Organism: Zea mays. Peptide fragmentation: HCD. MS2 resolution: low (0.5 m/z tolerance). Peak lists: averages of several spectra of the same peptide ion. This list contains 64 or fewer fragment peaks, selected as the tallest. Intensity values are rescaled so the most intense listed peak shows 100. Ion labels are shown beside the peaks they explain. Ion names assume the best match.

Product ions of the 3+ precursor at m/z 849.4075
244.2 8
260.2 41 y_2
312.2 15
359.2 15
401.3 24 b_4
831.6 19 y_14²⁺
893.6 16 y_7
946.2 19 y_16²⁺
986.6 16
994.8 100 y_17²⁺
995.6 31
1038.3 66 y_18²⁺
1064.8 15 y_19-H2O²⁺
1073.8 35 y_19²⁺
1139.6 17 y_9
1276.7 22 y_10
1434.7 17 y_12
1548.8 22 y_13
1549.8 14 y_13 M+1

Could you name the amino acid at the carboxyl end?
Lysine, i.e. K.

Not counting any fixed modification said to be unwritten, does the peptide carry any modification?
No, none to report.

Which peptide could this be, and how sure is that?
ADITASPTQLNGTHMDFDELEIK, probability 0.99

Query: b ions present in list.
b4.